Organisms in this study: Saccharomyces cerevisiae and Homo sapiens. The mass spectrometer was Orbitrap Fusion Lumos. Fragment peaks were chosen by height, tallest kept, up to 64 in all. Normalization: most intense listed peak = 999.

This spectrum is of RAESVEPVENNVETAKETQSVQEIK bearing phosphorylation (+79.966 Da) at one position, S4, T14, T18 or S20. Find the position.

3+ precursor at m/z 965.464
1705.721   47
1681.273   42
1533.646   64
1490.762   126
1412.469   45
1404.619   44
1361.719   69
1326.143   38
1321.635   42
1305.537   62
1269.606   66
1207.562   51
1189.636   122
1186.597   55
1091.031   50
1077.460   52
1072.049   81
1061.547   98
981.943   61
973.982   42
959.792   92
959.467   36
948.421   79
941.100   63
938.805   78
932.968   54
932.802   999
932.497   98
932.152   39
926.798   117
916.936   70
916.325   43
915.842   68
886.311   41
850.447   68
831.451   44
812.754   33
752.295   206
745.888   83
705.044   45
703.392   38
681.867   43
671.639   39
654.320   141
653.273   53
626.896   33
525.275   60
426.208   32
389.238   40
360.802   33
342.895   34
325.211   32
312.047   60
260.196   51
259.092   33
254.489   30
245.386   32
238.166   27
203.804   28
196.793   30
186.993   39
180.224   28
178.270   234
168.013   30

With the modification on S4 there is a fit to y13^2 at 745.888, b6 at 752.295 and y13 at 1490.762; with it on T14 there is not. Fits S4, not T18: b6 at 752.295, y10 at 1189.636 and y13 at 1490.762. b6 at 752.295, y10 at 1189.636 and y13 at 1490.762 can be explained by S4 but not by S20. Modification site S4, peptide RAES[+79.9663]VEPVENNVETAKETQSVQEIK.

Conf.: very high
Marked peaks:
* 932.802 = p-98^3
* 752.295 = b6
* 654.320 = b6-98
* 1490.762 = y13
* 1189.636 = y10
* 932.497 = y8
* 1061.547 = y9
* 959.792 = p-17^3
* 745.888 = y13^2
* 1072.049 = y19^2
* 948.421 = b8
* 1361.719 = y12
* 850.447 = b8-98
* 1269.606 = y22^2
* 1533.646 = b13
* 1305.537 = b11
* 981.943 = b17^2
* 525.275 = b5-98
* 932.968 = b17-98^2
* 653.273 = b11^2
* 1077.460 = b9
* 1207.562 = b11-98
* 260.196 = y2
* 1091.031 = b20-98^2
* 1705.721 = b15
* 1404.619 = b12
* 831.451 = y7
* 973.982 = y17^2
* 389.238 = y3
* 703.392 = y6
* 959.467 = p-18^3
* 426.208 = b4-98